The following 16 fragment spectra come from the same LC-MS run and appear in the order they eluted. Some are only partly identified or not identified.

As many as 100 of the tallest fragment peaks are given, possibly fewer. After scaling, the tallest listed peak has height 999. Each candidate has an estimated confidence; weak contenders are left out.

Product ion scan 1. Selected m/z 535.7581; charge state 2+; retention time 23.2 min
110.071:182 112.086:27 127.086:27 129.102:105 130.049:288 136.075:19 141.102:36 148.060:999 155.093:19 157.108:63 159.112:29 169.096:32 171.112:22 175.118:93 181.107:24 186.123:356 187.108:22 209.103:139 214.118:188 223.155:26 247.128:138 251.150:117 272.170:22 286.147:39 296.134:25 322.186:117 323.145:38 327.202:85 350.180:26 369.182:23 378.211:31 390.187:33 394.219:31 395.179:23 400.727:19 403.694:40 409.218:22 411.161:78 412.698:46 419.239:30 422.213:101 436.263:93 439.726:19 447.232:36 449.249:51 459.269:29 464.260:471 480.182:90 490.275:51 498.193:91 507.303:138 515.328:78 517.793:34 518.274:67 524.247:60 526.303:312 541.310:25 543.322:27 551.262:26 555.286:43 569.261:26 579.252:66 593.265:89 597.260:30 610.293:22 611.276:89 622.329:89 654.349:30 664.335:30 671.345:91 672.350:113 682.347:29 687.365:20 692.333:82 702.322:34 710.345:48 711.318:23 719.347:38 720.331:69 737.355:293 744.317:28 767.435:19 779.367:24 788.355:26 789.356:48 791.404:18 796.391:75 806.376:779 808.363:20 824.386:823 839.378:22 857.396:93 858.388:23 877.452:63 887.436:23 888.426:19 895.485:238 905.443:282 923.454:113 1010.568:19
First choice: NVIHASDSVE (99%)
Formula: C44H71N13O18
Calculated monoisotopic mass: 1069.5040 Da
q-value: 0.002
Precursor neutral mass: 1069.502 Da
Peptide ends: one end was not made by the enzyme
Order taken from the database: N1-V2, A5-S6
Identified fragments: 148.060 is y1 | 824.386 is b8 | 806.376 is b8-H2O | 464.260 is b4 | 186.123 is a2 | 737.355 is b7 | 130.049 is y1-H2O | 905.443 is b9-H2O | 214.118 is b2 | 110.071 is imm(H) | 209.103 is internal HA | 247.128 is y2 | 251.150 is internal IH | 322.186 is internal IHA | 923.454 is b9 | 436.263 is a4 | 857.396 is y8 | 622.329 is b6 | 327.202 is b3 | 411.161 is internal HASD | 796.391 is a8 | 720.331 is b7-NH3 | 518.274 is b5-NH3 | 412.698 is b8++ | 403.694 is b8-H2O++ | 719.347 is b7-H2O | 447.232 is b4-NH3 | 169.096 is internal SV-H2O | 159.112 is internal SV-CO | 744.317 is y7 | 223.155 is internal IH-CO | 296.134 is internal HAS | 181.107 is internal HA-CO | 369.182 is b7++ | 409.218 is internal IHAS | 187.108 is internal SV

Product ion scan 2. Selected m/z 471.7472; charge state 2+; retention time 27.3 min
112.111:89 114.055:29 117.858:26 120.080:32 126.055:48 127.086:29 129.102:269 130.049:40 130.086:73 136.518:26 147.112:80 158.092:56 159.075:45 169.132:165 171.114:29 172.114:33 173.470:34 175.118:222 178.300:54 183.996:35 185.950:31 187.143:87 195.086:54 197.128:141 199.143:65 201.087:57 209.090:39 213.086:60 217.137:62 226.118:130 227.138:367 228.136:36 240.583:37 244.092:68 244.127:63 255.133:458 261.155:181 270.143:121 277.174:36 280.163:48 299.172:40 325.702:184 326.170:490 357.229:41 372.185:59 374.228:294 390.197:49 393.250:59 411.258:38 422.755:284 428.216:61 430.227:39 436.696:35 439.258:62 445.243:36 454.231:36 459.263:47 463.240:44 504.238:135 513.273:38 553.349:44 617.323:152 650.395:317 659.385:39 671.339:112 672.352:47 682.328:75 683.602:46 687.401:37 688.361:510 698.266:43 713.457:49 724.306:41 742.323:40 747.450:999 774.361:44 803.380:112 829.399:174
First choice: [Delta:H(2)C(2)]-IDALNENK (85%)
Calculated monoisotopic mass: 941.4818 Da
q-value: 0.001
Precursor neutral mass: 941.480 Da
Order taken from the database: none
Identified fragments: 688.361 is y6 | 326.170 is b3 | 255.133 is b2 | 227.138 is a2 | 129.102 is y1-H2O | 261.155 is y2 | 617.323 is y5 | 504.238 is y4 | 671.339 is y6-NH3 | 803.380 is y7 | 112.111 is a1 | 147.112 is y1 | 130.086 is y1-NH3 | 244.127 is y2-NH3 | 439.258 is b4 | 372.185 is y3-H2O | 390.197 is y3 | 299.172 is internal ALN | 411.258 is a4

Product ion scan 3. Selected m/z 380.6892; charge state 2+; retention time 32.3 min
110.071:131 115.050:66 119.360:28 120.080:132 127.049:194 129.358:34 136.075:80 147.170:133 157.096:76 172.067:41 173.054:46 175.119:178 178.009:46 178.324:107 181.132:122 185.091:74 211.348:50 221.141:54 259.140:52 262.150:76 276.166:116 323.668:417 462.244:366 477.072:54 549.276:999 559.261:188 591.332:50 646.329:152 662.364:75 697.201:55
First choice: GGPSWTR (99%)
Formula: C33H49N11O10
Calculated monoisotopic mass: 759.3664 Da
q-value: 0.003
Precursor neutral mass: 759.364 Da
Peptide ends: one end was not made by the enzyme
Order taken from the database: none
Identified fragments: 549.276 is y4 | 323.668 is y5++ | 462.244 is y3 | 175.119 is y1 | 646.329 is y5 | 276.166 is y2 | 157.096 is internal PS-CO | 185.091 is internal PS | 115.050 is b2 | 259.140 is y2-NH3

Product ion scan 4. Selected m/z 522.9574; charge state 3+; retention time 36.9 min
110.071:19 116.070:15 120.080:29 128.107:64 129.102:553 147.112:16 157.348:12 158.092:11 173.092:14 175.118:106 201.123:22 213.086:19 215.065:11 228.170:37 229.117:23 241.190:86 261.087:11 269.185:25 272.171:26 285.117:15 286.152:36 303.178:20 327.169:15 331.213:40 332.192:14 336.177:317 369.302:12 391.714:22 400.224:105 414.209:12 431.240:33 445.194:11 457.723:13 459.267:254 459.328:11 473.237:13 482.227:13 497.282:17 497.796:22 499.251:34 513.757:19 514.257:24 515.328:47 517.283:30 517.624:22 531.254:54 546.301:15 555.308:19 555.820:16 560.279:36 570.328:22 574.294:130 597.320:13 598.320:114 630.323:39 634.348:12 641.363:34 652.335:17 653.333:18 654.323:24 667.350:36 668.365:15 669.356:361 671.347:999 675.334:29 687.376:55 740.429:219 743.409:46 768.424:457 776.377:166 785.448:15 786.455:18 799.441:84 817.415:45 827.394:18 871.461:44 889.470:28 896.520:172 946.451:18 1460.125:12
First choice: no confident match
Precursor neutral mass: 1565.850 Da

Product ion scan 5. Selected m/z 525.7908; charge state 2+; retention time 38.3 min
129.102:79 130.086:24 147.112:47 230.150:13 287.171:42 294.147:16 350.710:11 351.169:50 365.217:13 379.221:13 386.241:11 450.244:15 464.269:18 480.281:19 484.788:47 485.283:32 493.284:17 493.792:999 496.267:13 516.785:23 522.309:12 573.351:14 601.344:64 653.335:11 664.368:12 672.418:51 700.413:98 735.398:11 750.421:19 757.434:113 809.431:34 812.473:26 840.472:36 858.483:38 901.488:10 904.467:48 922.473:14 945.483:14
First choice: [Delta:H(2)C(2)]-RGFTLVGM[Oxidation]K (70%)
Precursor neutral mass: 1049.567 Da
Identified fragments: 493.792 is parent-CH4SO++ | 757.434 is b7 | 700.413 is b6 | 129.102 is y1-H2O | 601.344 is b5 | 672.418 is a6 | 351.169 is y3 | 904.467 is b8 | 147.112 is y1 | 287.171 is y3-CH4SO | 840.472 is b8-CH4SO | 130.086 is y1-NH3 | 516.785 is parent-H2O++ | 294.147 is y2 | 573.351 is a5 | 230.150 is y2-CH4SO | 379.221 is b7++ | 664.368 is y6 | 350.710 is b6++ | 386.241 is y4-CH4SO

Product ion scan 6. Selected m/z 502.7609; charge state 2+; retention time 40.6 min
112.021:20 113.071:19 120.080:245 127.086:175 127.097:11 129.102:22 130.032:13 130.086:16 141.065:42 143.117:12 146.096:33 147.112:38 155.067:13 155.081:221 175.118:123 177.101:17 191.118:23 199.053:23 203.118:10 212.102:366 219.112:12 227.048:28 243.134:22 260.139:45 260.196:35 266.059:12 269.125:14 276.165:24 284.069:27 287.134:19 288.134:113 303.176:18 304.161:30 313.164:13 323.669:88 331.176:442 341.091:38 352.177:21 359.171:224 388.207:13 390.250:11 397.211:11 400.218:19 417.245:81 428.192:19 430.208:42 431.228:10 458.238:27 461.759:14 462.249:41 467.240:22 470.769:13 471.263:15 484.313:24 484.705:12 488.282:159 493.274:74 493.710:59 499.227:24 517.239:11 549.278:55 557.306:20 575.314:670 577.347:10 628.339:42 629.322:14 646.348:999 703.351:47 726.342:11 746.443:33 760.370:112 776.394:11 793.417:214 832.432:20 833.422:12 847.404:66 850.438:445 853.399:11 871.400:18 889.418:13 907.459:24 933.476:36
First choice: [Delta:H(2)C(2)]-AGGFASALER (85%)
Calculated monoisotopic mass: 1003.5087 Da
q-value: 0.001
Precursor neutral mass: 1003.507 Da
Order taken from the database: none
Identified fragments: 646.348 is y6 | 575.314 is y5 | 850.438 is y8 | 331.176 is a4 | 212.102 is b3 | 120.080 is imm(F) | 359.171 is b4 | 155.081 is b2 | 793.417 is y7 | 127.086 is a2 | 488.282 is y4 | 175.118 is y1 | 417.245 is y3 | 430.208 is b5 | 628.339 is y6-H2O | 304.161 is y2 | 499.227 is b6-H2O | 907.459 is y9 | 191.118 is internal FA-CO | 243.134 is internal LE | 557.306 is y5-H2O | 832.432 is y8-H2O | 400.218 is y3-NH3 | 287.134 is y2-NH3 | 629.322 is y6-NH3 | 388.207 is y7-H2O++ | 219.112 is internal FA | 776.394 is y7-NH3 | 517.239 is b6 | 397.211 is y7++

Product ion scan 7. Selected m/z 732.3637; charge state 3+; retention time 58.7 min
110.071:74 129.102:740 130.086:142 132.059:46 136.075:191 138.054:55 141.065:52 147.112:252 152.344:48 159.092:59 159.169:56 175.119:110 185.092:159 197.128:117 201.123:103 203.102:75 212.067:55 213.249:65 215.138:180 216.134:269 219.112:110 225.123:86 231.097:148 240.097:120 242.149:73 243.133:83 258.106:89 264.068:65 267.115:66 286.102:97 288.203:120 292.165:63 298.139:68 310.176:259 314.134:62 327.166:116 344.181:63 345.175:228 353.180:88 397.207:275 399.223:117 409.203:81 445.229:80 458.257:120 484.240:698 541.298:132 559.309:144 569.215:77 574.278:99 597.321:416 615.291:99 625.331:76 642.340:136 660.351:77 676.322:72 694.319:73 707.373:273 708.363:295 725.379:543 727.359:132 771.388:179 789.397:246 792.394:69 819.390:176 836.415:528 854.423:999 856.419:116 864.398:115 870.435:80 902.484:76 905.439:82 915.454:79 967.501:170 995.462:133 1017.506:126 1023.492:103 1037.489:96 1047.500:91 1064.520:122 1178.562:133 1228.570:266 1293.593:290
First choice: SKELTTEIDNN[Ammonia-loss]IEQISSYK (65%); SKELTTEIDN[Ammonia-loss]NIEQISSYK (5%)
Precursor neutral mass: 2194.069 Da
Identified fragments (best match): 854.423 is y7 | 129.102 is y1-H2O | 484.240 is y4 | 725.379 is y6 | 836.415 is y7-H2O | 597.321 is y5 | 1293.593 is y11 | 397.207 is y3 | 707.373 is y6-H2O | 216.134 is b2 | 1228.570 is b11 | 310.176 is y2 | 147.112 is y1 | 789.397 is b7 | 345.175 is b3 | 136.075 is imm(Y) | 215.138 is internal LT | 771.388 is b7-H2O | 967.501 is y8 | 185.092 is internal TT-H2O | 231.097 is internal TE | 559.309 is b5 | 130.086 is y1-NH3 | 642.340 is b6-H2O | 1178.562 is y10 | 541.298 is b5-H2O | 1017.506 is b9 | 1064.520 is y9 | 240.097 is internal EQ-H2O | 458.257 is b4 | 197.128 is internal LT-H2O | 327.166 is b3-H2O | 856.419 is b15++ | 201.123 is internal IS | 1047.500 is y9-NH3 | 258.106 is internal EQ | 225.123 is internal EL-H2O | 243.133 is internal EL | 445.229 is internal ELTT | 660.351 is b6 | 902.484 is b8 | 203.102 is internal TT | 242.149 is internal QI | 344.181 is internal ELT | 292.165 is y2-H2O | 212.067 is internal NN[Ammonia-loss]

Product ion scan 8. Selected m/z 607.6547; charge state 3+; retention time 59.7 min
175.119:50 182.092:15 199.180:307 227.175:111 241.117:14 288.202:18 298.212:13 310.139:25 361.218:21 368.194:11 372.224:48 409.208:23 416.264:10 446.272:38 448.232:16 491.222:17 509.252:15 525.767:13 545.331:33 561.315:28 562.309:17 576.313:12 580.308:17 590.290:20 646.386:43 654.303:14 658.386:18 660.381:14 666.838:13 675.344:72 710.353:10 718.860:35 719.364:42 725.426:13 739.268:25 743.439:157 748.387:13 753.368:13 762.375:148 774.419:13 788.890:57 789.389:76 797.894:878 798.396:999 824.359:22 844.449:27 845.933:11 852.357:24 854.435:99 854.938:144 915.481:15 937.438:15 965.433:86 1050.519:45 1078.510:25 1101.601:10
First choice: IIASSPEMNLPTVSALR, carrying a sodium ion in place of a proton (+21.982 Da) at an undetermined site (90%)
Precursor neutral mass: 1819.942 Da
Identified fragments: 798.396 is y15++ isotope | 797.894 is y15++ | 199.180 is a2 | 743.439 is y7 | 762.375 is y14++ | 854.938 is y16++ isotope | 227.175 is b2 | 854.435 is y16++ | 965.433 is b9 | 789.389 is y15-H2O++ isotope | 675.344 is y12++ | 788.890 is y15-H2O++ | 175.119 is y1 | 372.224 is y7++ | 1050.519 is a10 | 646.386 is y6 | 719.364 is y13++ isotope | 446.272 is y4 | 718.860 is y13++ | 1078.510 is b10 | 288.202 is y2 | 937.438 is a9 | 753.368 is y14-H2O++ | 725.426 is y7-H2O | 298.212 is b3 | 710.353 is y13-NH3++ | 1101.601 is y10

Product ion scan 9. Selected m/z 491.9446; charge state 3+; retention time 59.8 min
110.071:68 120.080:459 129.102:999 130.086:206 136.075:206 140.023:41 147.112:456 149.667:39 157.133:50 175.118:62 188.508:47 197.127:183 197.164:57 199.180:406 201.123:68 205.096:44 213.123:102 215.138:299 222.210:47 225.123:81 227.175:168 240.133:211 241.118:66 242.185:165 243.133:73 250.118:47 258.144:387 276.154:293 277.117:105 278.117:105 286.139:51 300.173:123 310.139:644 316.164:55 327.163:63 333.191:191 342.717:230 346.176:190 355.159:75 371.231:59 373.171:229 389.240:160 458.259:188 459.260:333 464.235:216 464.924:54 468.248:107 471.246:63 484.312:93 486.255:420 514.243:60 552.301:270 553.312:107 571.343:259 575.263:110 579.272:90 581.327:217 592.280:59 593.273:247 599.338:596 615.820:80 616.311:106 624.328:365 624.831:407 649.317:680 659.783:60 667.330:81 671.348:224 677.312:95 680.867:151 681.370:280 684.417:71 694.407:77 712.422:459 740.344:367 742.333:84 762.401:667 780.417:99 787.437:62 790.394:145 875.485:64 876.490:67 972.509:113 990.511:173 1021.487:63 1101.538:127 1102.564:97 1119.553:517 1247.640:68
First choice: ILKEDILN[Ammonia-loss]YLEK (75%)
Precursor neutral mass: 1472.812 Da
Identified fragments: 129.102 is y1-H2O | 649.317 is y5 | 762.401 is y6 | 599.338 is b5 | 1119.553 is y9 | 712.422 is b6 | 147.112 is y1 | 486.255 is internal LKED | 624.831 is y10++ isotope | 199.180 is a2 | 258.144 is y2-H2O | 624.328 is y10++ | 215.138 is internal LE-CO | 276.154 is y2 | 552.301 is y4 | 571.343 is a5 | 373.171 is internal KED | 581.327 is b5-H2O | 136.075 is imm(Y) | 130.086 is y1-NH3 | 990.511 is y8 | 227.175 is b2 | 242.185 is internal LK | 389.240 is y3 | 680.867 is y11++ | 1101.538 is y9-H2O | 300.173 is b5++ | 972.509 is y8-H2O | 484.312 is b4 | 225.123 is internal LE-H2O | 615.820 is y10-NH3++ | 694.407 is b6-H2O | 355.159 is internal KED-H2O | 243.133 is internal LE | 1247.640 is y10 | 876.490 is y7 isotope | 875.485 is y7 | 471.246 is internal EDIL | 371.231 is y3-H2O

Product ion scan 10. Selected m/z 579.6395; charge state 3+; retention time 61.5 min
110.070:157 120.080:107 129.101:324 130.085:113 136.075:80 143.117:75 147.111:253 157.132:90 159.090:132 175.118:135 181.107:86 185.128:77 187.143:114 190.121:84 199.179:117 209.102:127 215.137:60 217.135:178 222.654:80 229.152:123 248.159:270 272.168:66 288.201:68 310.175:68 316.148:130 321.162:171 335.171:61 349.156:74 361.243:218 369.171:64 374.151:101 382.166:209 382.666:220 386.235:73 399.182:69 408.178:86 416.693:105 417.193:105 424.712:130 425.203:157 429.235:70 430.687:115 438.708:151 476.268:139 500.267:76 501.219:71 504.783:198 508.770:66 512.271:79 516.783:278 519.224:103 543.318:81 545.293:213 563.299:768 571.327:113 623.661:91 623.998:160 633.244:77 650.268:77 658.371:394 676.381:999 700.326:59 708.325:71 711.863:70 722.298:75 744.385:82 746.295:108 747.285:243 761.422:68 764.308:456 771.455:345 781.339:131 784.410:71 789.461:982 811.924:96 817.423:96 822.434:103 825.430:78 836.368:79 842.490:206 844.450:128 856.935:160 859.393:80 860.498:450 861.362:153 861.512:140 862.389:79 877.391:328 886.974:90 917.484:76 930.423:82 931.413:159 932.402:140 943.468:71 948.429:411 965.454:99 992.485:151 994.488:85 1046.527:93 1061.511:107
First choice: N[Ammonia-loss]GGLGHMNIALLSDLTK (40%); NGGLGHMN[Ammonia-loss]IALLSDLTK (10%)
Precursor neutral mass: 1735.897 Da
Identified fragments (best match): 676.381 is y6 | 789.461 is y7 | 563.299 is y5 | 764.308 is b8 | 860.498 is y8 | 948.429 is b10 | 658.371 is y6-H2O | 771.455 is y7-H2O | 877.391 is b9 | 129.101 is y1-H2O | 248.159 is y2 | 147.111 is y1 | 747.285 is b8-NH3 | 361.243 is y3 | 545.293 is y5-H2O | 382.166 is b5 | 842.490 is y8-H2O | 931.413 is b10-NH3 | 110.070 is imm(H) | 476.268 is y4 | 316.148 is internal LSD | 430.687 is b9-NH3++ | 187.143 is internal LT-CO | 130.085 is y1-NH3 | 746.295 is b8-H2O | 1061.511 is b11 | 417.193 is internal SDLT | 519.224 is b6 | 811.924 is y16-NH3++ | 157.132 is internal IA-CO | 930.423 is b10-H2O | 650.268 is b7 | 633.244 is b7-NH3 | 185.128 is internal IA | 386.235 is y7-H2O++ | 501.219 is b6-H2O | 215.137 is internal LT

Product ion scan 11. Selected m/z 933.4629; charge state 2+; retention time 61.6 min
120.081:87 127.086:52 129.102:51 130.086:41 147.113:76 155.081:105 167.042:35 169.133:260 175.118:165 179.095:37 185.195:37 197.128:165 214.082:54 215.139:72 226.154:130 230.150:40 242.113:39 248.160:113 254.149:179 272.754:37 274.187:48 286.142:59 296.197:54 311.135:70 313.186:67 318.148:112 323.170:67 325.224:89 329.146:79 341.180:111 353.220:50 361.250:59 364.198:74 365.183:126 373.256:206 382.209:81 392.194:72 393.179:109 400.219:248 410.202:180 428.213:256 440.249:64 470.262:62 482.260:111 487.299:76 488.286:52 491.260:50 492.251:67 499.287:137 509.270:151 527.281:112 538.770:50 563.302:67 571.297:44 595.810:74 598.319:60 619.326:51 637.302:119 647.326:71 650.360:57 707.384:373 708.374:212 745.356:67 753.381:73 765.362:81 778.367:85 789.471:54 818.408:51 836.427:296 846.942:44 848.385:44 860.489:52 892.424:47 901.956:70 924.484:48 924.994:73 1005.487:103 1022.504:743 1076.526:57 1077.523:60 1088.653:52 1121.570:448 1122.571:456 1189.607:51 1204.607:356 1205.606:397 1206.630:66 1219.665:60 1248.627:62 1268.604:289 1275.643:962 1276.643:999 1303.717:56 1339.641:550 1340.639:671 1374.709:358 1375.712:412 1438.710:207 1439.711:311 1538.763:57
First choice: SSGPVVAM[Oxidation]VWEGYNVVR (99%)
Formula: C83H128N22O25S
Calculated monoisotopic mass: 1864.9142 Da
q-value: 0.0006
Precursor neutral mass: 1864.911 Da
Peptide ends: one end was not made by the enzyme
Order taken from the database: S1-P4
Identified fragments: 1276.643 is y11-CH4SO isotope | 1275.643 is y11-CH4SO | 1022.504 is y8 | 1340.639 is y11 isotope | 1339.641 is y11 | 1122.571 is y9 isotope | 1121.570 is y9 | 1375.712 is y12-CH4SO isotope | 1205.606 is y10-CH4SO isotope | 707.384 is y6 | 1374.709 is y12-CH4SO | 1204.607 is y10-CH4SO | 1439.711 is y12 isotope | 836.427 is y7 | 1268.604 is y10 | 428.213 is b5 | 400.219 is a5 | 1438.710 is y12 | 373.256 is y3 | 410.202 is b5-H2O | 254.149 is internal GPV | 175.118 is y1 | 509.270 is b6-H2O | 499.287 is a6 | 318.148 is internal VAM[Oxidation] | 527.281 is b6 | 341.180 is internal SGPV | 1005.487 is y8-NH3 | 329.146 is b4 | 487.299 is y4 | 311.135 is b4-H2O | 313.186 is internal NVV | 745.356 is b8 | 598.319 is b7 | 650.360 is y5 | 296.197 is internal PVV | 214.082 is b3-H2O | 818.408 is y7-H2O | 353.220 is internal GPVV | 274.187 is y2 | 242.113 is internal SGP

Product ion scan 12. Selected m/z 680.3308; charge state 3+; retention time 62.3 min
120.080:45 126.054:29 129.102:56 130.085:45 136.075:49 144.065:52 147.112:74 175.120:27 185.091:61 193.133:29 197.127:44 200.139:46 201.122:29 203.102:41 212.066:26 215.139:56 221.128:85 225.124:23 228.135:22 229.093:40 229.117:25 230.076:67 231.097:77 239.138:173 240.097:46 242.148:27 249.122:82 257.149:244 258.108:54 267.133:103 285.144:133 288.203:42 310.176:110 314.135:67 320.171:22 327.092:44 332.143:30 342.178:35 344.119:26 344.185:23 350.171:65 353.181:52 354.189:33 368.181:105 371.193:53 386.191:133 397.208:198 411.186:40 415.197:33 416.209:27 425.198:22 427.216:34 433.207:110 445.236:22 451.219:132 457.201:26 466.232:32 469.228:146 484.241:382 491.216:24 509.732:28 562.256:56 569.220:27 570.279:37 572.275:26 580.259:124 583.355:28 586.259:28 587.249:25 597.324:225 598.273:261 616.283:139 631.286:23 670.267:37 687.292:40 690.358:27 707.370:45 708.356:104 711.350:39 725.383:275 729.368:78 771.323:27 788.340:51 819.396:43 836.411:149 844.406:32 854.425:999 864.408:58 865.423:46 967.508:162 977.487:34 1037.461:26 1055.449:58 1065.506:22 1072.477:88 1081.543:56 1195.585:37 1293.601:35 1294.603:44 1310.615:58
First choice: [Acetyl]-ELTTEIDNNIEQISSYK (80%)
Precursor neutral mass: 2037.971 Da
Identified fragments: 854.425 is y7 | 484.241 is y4 | 725.383 is y6 | 598.273 is b5-H2O | 257.149 is a2 | 597.324 is y5 | 397.208 is y3 | 967.508 is y8 | 836.411 is y7-H2O | 469.228 is b4-H2O | 616.283 is b5 | 285.144 is b2 | 386.191 is b3 | 451.219 is internal ISSY | 310.176 is y2 | 368.181 is b3-H2O | 708.356 is y6-NH3 | 267.133 is b2-H2O | 1072.477 is b9 | 729.368 is b6 | 231.097 is internal TE | 147.112 is y1 | 314.135 is internal TTE-H2O | 230.076 is internal DN | 185.091 is internal TT-H2O | 1055.449 is b9-NH3 | 1310.615 is y11 | 129.102 is y1-H2O | 215.139 is internal LT | 1081.543 is y9 | 258.108 is internal EQ | 371.193 is internal IEQ | 353.181 is internal IEQ-H2O | 144.065 is a1 | 136.075 is imm(Y) | 200.139 is internal NI-CO | 240.097 is internal EQ-H2O | 707.370 is y6-H2O | 130.085 is y1-NH3 | 1294.603 is y11-NH3 isotope | 197.127 is internal LT-H2O | 203.102 is internal TT | 229.093 is internal NN | 711.350 is b6-H2O | 1195.585 is y10 | 342.178 is internal NNI | 1293.601 is y11-NH3 | 354.189 is y6-H2O++ | 466.232 is y4-H2O | 332.143 is internal TTE | 201.122 is internal IS | 242.148 is internal QI | 344.119 is internal DNN | 457.201 is internal IDNN | 229.117 is internal ID | 228.135 is internal NI

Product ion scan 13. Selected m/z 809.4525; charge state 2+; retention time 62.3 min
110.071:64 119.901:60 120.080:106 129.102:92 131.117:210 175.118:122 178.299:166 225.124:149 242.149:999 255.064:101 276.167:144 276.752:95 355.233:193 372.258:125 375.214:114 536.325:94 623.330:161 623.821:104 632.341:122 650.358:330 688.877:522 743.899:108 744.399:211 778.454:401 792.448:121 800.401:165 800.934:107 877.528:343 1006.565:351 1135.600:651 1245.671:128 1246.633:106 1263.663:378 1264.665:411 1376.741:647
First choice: LQLQEEVKNFITR (99%)
Formula: C72H120N20O22
Calculated monoisotopic mass: 1616.8886 Da
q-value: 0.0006
Precursor neutral mass: 1616.890 Da
Peptide ends: one end was not made by the enzyme
Order taken from the database: L1-Q2, N9-I11
Identified fragments: 242.149 is b2 | 1135.600 is y9 | 1376.741 is y11 | 688.877 is y11++ | 1264.665 is y10 isotope | 778.454 is y6 | 1263.663 is y10 | 1006.565 is y8 | 877.528 is y7 | 650.358 is y5 | 744.399 is y12-NH3++ | 355.233 is b3 | 623.330 is y10-H2O++ | 225.124 is b2-NH3 | 276.167 is y2 | 632.341 is y10++ | 175.118 is y1 | 743.899 is y12-H2O++ | 800.934 is parent-NH3++ | 1246.633 is y10-NH3 | 120.080 is imm(F) | 623.821 is y10-NH3++

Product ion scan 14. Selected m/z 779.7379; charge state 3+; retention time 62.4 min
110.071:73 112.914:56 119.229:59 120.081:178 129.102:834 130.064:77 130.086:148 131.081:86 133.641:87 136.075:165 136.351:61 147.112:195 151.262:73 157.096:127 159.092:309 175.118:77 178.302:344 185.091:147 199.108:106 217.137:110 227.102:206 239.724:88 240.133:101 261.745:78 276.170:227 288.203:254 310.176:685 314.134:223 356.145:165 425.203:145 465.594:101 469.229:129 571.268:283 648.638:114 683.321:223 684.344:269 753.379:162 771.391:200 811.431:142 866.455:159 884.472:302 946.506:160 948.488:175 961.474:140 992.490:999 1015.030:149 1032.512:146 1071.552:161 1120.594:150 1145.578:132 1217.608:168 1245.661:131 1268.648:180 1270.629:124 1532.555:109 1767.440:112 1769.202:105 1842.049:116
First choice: [Delta:H(2)C(2)]-SAEKEISLWFKPEELVDYK (85%)
Calculated monoisotopic mass: 2336.1940 Da
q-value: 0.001
Precursor neutral mass: 2336.192 Da
Order taken from the database: S1-A2, W9-F10, P12-V16
Identified fragments: 992.490 is y8 | 129.102 is y1-H2O | 310.176 is y2 | 159.092 is imm(W) | 884.472 is b8 | 571.268 is b5 | 684.344 is b6 | 276.170 is internal FK | 314.134 is b3 | 683.321 is internal PEELVD | 227.102 is internal PE | 771.391 is b7 | 147.112 is y1 | 120.081 is imm(F) | 948.488 is y15++ | 1217.608 is b10 | 136.075 is imm(Y) | 356.145 is internal PEE | 753.379 is b7-H2O | 866.455 is b8-H2O | 1120.594 is y9 | 130.086 is y1-NH3 | 185.091 is b2 | 425.203 is y3 | 469.229 is internal PEEL | 157.096 is a2 | 199.108 is internal PE-CO

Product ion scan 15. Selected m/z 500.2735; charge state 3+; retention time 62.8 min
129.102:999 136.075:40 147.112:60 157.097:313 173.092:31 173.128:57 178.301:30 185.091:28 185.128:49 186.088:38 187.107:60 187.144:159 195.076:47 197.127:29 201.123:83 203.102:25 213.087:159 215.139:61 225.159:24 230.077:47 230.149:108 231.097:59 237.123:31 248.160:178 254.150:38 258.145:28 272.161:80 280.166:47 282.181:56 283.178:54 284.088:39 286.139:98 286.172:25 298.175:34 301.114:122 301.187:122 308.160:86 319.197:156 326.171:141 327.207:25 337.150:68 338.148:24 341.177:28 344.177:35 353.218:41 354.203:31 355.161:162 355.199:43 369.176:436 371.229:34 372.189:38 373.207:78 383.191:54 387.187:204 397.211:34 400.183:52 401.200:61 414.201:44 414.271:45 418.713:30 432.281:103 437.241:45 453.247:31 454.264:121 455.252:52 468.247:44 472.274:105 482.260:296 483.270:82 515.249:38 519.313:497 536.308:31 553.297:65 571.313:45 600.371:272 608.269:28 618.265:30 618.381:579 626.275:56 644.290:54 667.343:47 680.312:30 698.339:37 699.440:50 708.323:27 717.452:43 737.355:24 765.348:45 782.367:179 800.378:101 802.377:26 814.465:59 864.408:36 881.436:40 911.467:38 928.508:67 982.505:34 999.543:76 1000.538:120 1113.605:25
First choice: unassigned
Precursor neutral mass: 1497.799 Da

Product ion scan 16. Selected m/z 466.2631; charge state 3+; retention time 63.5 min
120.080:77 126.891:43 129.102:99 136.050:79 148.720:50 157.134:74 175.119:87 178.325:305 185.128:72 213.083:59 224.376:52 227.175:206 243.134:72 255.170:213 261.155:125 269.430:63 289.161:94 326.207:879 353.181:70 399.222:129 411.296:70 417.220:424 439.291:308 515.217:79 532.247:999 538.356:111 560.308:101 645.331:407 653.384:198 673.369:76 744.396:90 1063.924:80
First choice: [Acetyl]-LVAIVDVIDQNR (90%)
Formula: C61H105N17O20
Calculated monoisotopic mass: 1395.7722 Da
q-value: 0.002
Precursor neutral mass: 1395.767 Da
Order taken from the database: L1-V2
Identified fragments: 532.247 is y4 | 326.207 is b3 | 417.220 is y3 | 645.331 is y5 | 439.291 is b4 | 255.170 is b2 | 227.175 is a2 | 653.384 is b6 | 399.222 is internal AIVD | 538.356 is b5 | 289.161 is y2 | 744.396 is y6 | 175.119 is y1 | 515.217 is y4-NH3 | 157.134 is internal AI-CO | 185.128 is internal AI | 411.296 is a4

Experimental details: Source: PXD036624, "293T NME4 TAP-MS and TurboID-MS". The sample was taken from Homo sapiens. Enzyme used for proteolysis: trypsin. The fragmentation method was HCD, and the measurements were made on Q Exactive HF.